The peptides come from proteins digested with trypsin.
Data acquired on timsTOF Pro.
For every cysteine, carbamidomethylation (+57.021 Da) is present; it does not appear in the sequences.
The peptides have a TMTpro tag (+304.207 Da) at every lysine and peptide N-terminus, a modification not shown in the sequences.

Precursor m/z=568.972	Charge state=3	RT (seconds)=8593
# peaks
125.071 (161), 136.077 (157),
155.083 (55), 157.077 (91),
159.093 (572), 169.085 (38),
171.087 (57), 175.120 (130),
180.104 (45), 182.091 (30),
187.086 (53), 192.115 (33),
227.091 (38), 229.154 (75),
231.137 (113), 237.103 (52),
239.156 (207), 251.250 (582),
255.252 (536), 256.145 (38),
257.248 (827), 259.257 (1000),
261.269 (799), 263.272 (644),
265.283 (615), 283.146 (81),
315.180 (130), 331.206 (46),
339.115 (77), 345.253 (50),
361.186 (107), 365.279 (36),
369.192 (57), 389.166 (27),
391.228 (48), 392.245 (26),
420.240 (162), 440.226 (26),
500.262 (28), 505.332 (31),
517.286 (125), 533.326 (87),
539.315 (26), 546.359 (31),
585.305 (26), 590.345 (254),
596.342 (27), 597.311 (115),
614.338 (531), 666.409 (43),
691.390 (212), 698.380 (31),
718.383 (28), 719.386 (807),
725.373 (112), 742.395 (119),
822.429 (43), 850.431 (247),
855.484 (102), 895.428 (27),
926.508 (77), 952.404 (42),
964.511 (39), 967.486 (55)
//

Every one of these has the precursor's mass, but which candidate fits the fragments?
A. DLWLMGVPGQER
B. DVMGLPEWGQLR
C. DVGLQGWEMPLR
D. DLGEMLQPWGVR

Option D, DLGEMLQPWGVR.

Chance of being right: 99%
Interpreted peaks:
m/z 719.386: b4
m/z 159.093: imm W
m/z 614.338: y5
m/z 590.345: b3
m/z 850.431: b5
m/z 691.390: a4
m/z 420.240: b1
m/z 175.120: y1
m/z 517.286: y4
m/z 742.395: y6
m/z 597.311: y5-NH3
m/z 725.373: y6-NH3
m/z 855.484: y7
m/z 533.326: b2
m/z 331.206: y3
m/z 822.429: a5
m/z 505.332: a2
m/z 500.262: y4-NH3
m/z 440.226: int PWGV
m/z 392.245: a1